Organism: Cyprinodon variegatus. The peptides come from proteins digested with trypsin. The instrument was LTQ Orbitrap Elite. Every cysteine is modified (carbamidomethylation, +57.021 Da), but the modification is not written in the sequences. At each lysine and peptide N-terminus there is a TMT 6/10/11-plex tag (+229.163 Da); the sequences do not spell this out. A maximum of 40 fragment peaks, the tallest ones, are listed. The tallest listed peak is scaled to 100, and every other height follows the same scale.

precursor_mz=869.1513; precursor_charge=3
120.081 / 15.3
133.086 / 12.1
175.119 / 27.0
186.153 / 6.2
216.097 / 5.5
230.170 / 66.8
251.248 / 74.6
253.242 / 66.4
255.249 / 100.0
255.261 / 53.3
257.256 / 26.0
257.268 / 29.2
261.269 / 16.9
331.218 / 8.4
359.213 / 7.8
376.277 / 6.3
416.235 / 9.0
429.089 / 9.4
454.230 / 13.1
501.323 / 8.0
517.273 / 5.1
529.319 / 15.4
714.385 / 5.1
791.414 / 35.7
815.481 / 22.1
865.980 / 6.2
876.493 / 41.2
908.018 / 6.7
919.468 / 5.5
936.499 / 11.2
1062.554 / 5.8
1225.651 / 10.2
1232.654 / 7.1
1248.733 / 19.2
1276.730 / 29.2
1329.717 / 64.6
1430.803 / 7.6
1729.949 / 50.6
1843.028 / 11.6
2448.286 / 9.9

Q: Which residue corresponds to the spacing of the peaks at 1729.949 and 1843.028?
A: The observed gap, 113.079, agrees with the residue mass of leucine or isoleucine (L/I), 113.084.

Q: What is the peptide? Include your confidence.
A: EGLFDQKPGLADLFVNVER
Posterior probability: 99%

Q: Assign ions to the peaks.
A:
y1 175.119
y4 517.273
y7 876.493
y9 1062.554
y11 1232.654
y12 1329.717
y14(2+) 908.018
b1 359.213
b2 416.235
b3 529.319
b5 791.414
b6 919.468
b7 1276.730
b9 1430.803
b12 1729.949
b13 1843.028
a1 331.218
a3 501.323
a7 1248.733
int. PGLAD 454.230
Imm-F 120.081
tag ion 230.170

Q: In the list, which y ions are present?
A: y1, y4, y7, y9, y11, y12 and y14.

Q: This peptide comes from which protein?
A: UDP-glucuronosyltransferase (A0A3Q2DCU6), residues 96 to 114 (shared; other genes: 2).

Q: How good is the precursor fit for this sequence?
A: A theoretical m/z of 869.1512 puts the error at +0.1 ppm.